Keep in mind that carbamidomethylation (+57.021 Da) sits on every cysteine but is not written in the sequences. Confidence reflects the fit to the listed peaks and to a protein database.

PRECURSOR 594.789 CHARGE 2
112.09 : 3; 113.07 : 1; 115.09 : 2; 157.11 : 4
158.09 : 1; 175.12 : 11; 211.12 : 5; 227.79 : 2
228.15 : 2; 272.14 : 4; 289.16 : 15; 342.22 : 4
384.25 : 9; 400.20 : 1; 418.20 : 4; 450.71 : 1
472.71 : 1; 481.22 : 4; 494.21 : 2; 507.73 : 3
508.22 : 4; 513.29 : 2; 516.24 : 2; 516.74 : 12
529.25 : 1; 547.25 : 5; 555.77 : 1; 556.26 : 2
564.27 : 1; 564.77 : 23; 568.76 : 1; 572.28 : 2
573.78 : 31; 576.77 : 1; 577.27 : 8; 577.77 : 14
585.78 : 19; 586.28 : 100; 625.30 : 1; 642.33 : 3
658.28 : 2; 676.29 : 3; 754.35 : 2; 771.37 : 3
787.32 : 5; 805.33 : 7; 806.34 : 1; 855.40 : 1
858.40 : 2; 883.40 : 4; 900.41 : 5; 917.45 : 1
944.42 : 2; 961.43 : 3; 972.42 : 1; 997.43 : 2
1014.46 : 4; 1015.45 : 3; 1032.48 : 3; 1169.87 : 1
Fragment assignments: 112.09 imm. R-NH3 | 157.11 y1-H2O | 158.09 y1-NH3 | 175.12 y1 | 211.12 b2-NH3 | 228.15 b2 | 272.14 y2-NH3 | 289.16 y2 | 384.25 b3 | 400.20 y3-H2O | 418.20 y3 | 450.71 b7 2+ | 472.71 y7-NH3 2+ | 481.22 y7 2+ | 507.73 b8 2+ | 513.29 b4 | 547.25 y4 | 585.78 parent-H2O 2+ | 586.28 parent-NH3 2+ | 625.30 b5-NH3 | 642.33 b5 | 658.28 y5-H2O | 676.29 y5 | 754.35 b6-NH3 | 771.37 b6 | 787.32 y6-H2O | 805.33 y6 | 883.40 b7-NH3 | 900.41 b7 | 944.42 y7-NH3 | 961.43 y7 | 997.43 b8-NH3 | 1014.46 b8
Proposed peptides:
* ARREEEENR - 99%
Modifications: none; Chemical formula: C45H77N19O19; Calculated mass: 1187.5643 Da; Matched intensity: 65%; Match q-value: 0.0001; Protein: Troponin T, cardiac muscle (Tnnt2, P50752); Measured neutral mass: 1187.563 Da; Order not shown by the fragments: A1-R2

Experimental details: Origin (species): Mus musculus. Study of the PWK/PhJ mouse as a model of diet-induced steatohepatitis with cardiac dysfunction. Male and female mice housed at thermoneutral or room temperature were fed chow or Western diet, and liver and heart tissues were profiled by label-free proteomics. Recorded for this sample: strain: PWK/PhJ; material: heart. The protein sample was treated with trypsin for digestion. Instrument = Orbitrap Exploris 480; fragmentation = HCD.